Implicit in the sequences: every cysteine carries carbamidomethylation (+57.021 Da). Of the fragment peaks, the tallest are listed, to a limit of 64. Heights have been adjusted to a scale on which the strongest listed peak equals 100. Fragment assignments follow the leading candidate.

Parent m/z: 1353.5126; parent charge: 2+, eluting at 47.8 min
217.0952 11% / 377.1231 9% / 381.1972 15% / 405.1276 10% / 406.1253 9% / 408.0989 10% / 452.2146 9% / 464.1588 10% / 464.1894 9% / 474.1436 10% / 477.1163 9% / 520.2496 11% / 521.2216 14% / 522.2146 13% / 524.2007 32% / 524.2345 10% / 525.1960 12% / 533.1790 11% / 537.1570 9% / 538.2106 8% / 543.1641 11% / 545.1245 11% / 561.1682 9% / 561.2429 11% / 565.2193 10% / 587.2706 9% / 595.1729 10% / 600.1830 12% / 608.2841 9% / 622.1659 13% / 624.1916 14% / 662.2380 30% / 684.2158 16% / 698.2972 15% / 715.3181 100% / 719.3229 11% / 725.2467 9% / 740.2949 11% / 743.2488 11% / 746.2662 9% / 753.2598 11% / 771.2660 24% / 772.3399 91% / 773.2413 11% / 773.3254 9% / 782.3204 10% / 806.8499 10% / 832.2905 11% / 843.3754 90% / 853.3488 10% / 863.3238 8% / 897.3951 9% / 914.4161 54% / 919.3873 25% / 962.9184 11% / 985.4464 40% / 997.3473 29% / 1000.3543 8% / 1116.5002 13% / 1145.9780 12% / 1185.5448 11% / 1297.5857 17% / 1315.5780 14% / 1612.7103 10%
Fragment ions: y3 +CER (464.1894), y4 +P (561.2429), y6 +PG (715.3181), y7 +G (772.3399), y8 +A (843.3754), y9 +A (914.4161), y10 +A (985.4464), y12 +AE (1185.5448), y18^2 (919.3873), y19^2 +S (962.9184), b4 (622.1659), y6-NH3 (698.2972), y9-NH3 (897.3951), b2-H3PO4 (217.0952), b4-H3PO4 (524.2007), b5-H3PO4 (684.2158), b6-H3PO4 (771.2660), b8-H3PO4 (997.3473), CCS internal (408.0989), PEPEA internal (524.2345)
Candidate: FS(+79.97)FCCSPEPEAEAEAAAGPGPCER
Conf.: 90%
Next best: FSFCCS(+79.97)PEPEAEAEAAAGPGPCER, probability 5%
Same sequence; the site is what is uncertain.
Modifications: phosphorylation on S2
Calculated mass: 2705.0234 Da
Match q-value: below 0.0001
Protein match: Sequestosome-1 (SQSTM1, Q13501)
Stretches of unproven order: F1-C4, P7-E12, A13-E14, P19-G20, C22-R24

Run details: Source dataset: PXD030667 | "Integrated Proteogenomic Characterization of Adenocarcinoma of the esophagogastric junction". The sample was prepared from Homo sapiens. Tissue ground in liquid nitrogen, Triton X-100 lysis, TCA precipitation, trypsin digestion; IMAC phosphopeptide enrichment for phosphoproteome; nanoElute nanoLC on 25 cm C18 column, timsTOF Pro in PASEF mode. The enzyme used for digestion was trypsin.